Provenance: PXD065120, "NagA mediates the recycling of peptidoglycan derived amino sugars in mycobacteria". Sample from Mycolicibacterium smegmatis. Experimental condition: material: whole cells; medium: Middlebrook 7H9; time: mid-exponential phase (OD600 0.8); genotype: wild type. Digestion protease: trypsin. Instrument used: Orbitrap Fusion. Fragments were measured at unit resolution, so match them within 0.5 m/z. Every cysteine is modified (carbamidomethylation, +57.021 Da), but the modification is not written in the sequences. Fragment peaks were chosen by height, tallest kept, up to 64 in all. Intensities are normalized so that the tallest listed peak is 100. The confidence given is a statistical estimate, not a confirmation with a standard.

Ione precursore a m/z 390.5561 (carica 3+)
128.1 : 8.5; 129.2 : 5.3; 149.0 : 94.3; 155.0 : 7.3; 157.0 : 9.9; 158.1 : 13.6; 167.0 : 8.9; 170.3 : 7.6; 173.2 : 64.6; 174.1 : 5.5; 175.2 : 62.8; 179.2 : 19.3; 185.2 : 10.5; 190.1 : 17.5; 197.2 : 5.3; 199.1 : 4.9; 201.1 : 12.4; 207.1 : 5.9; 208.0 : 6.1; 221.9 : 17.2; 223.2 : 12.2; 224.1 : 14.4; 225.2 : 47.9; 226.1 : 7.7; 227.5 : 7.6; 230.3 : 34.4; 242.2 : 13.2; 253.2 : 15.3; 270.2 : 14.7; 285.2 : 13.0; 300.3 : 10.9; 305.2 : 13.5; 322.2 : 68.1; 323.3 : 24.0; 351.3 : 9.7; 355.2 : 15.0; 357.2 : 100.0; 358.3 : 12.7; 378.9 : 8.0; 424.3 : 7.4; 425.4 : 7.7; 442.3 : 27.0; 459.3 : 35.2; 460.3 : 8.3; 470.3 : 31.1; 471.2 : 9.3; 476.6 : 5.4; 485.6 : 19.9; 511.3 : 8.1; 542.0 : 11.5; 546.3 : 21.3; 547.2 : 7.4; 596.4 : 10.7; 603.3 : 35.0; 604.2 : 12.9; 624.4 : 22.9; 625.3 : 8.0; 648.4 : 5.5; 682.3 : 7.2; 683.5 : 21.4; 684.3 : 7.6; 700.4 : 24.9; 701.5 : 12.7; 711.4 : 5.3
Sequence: SIRLPGSHFR
Assignment confidence: confident
Monoisotopic mass: 1168.6465 Da
Precursor error: -0.0 ppm
Explained intensity: 58%
Bond coverage: 9 of 9
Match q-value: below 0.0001
From protein: Phosphoribosylamine--glycine ligase (purD, I7GFT2)
Location: 399-408
Order taken from the database: none
Fragment ions:
158.1 y1-NH3
173.2 a2
175.2 y1
179.2 b3++
201.1 b2
230.3 y3++
305.2 y2-NH3
322.2 y2
357.2 b3
358.3 b3 iso1
442.3 a4 or y3-NH3
459.3 y3
460.3 y3 iso1
470.3 b4
471.2 b4 iso1
485.6 y8++
542.0 y9++
546.3 y4
547.2 y4 iso1
603.3 y5
604.2 y5 iso1
624.4 b6
625.3 b6 iso1
700.4 y6
701.5 y6 iso1
711.4 b7